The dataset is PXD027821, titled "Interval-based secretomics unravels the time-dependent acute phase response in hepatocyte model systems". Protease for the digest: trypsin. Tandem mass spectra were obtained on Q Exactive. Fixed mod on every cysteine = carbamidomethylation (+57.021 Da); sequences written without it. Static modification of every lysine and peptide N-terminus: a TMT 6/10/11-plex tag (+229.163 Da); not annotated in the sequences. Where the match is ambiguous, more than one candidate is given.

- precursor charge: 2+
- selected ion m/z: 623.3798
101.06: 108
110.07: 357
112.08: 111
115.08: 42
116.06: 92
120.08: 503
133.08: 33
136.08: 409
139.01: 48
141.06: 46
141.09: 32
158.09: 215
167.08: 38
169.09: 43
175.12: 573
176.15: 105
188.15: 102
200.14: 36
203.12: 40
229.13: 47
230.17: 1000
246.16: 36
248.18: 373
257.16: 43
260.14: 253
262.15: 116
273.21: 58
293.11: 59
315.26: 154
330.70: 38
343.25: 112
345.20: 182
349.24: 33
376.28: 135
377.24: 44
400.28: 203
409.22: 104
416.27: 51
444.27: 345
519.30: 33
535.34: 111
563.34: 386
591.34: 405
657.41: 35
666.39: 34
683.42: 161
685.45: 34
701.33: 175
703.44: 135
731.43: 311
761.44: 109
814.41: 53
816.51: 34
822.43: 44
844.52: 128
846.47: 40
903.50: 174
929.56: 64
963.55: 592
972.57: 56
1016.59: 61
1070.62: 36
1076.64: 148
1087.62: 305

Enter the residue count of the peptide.
A total of 9 residues.

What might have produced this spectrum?
LGYPAIQVR - confident, 99%

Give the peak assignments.
imm Y at 136.08; y1-NH3+ at 158.09; y1+ at 175.12; tag ion at 230.17; y2-NH3+ at 257.16; a1+ at 315.26; b1+ at 343.25; b2+ at 400.28; a3+ at 535.34; b3+ at 563.34; y6-NH3+ at 666.39; y6+ at 683.42; a5+ at 703.44; b5+ at 731.43; b6+ at 844.52; y8+ at 903.50; b7+ at 972.57